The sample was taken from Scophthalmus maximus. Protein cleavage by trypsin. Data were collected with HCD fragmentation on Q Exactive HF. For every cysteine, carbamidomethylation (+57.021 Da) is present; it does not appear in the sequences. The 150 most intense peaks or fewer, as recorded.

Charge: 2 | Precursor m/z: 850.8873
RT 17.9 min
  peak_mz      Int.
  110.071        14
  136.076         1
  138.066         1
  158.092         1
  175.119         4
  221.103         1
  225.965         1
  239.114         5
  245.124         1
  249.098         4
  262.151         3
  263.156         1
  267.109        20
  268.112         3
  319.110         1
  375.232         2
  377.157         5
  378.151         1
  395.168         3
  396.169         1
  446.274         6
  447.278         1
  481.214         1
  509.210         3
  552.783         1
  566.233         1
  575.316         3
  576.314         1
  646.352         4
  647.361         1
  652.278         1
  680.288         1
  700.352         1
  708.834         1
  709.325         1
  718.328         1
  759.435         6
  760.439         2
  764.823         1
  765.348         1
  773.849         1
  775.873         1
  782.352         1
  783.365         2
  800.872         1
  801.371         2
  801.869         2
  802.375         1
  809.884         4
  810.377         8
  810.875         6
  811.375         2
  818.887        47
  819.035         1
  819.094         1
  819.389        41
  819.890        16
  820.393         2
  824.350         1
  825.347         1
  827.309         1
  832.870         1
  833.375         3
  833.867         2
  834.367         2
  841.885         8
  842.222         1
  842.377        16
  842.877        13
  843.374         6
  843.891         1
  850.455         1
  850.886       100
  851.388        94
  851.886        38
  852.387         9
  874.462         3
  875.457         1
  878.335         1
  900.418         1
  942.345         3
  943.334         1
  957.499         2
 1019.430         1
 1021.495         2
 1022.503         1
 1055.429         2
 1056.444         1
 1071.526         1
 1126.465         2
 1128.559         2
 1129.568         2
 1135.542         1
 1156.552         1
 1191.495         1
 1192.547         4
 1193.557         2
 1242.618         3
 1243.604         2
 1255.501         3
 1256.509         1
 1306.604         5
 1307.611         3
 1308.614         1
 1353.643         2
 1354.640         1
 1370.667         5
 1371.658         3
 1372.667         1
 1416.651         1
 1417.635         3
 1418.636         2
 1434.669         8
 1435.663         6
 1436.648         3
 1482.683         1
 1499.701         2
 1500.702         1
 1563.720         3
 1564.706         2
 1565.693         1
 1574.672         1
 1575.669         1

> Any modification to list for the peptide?
Yep: oxidation on M7.

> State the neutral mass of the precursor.
M = (m/z − 1.00728) × 2 = 1699.760 Da.

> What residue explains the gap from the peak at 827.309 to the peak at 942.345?
That is a gap of 115.036, so it matches aspartate (D) (residue mass 115.027).

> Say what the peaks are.
imm. H: 110.07
y1-NH3: 158.09
y1: 175.12
a2: 239.11
y2-NH3: 245.12
b2-H2O: 249.10
y2: 262.15
y2 iso1: 263.16
b2: 267.11
b2 iso1: 268.11
int. GNM(+15.99): 319.11
y3: 375.23
b3-H2O: 377.16
b3: 395.17
b3 iso1: 396.17
y4: 446.27
y4 iso1: 447.28
a4: 481.21
b4: 509.21
b5: 566.23
y5: 575.32
y6: 646.35
y6 iso1: 647.36
y13-H2O(2+): 708.83
y13-NH3(2+): 709.33
y7: 759.44
y7 iso1: 760.44
y14-NH3(2+): 773.85
y14(2+): 782.35
precursor-CH4SO(2+): 818.89
precursor-CH4SO(2+) iso1: 819.39
precursor-CH4SO(2+) iso2: 819.89
precursor-CH4SO(2+) iso3: 820.39
b7: 827.31
precursor-H2O(2+): 841.89
precursor-NH3(2+): 842.38
precursor-NH3(2+) iso1: 842.88
precursor-NH3(2+) iso2: 843.37
precursor(2+): 850.89
precursor(2+) iso1: 851.39
precursor(2+) iso2: 851.89
precursor(2+) iso3: 852.39
y8: 874.46
b8-CH4SO: 878.34
b8: 942.35
y9-CH4SO: 957.50
y9: 1021.50
y9 iso1: 1022.50
b9: 1055.43
b10: 1126.47
y11-CH4SO: 1128.56
y11-CH4SO iso1: 1129.57
y10: 1135.54
b11-CH4SO: 1191.50
y11: 1192.55
y11 iso1: 1193.56
b11: 1255.50
b11 iso1: 1256.51
y12: 1306.60
y12 iso1: 1307.61
y12 iso2: 1308.61
y13-CH4SO: 1370.67
y13-H2O: 1416.65
y13-NH3: 1417.64
y13-NH3 iso1: 1418.64
y13: 1434.67
y13 iso1: 1435.66
y14-CH4SO: 1499.70
y14-CH4SO iso1: 1500.70
y14: 1563.72

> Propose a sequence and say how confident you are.
HEQNGNM(+15.99)DLAEALSR
Conf.: very strong

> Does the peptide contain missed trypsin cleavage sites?
Missed cleavages: none.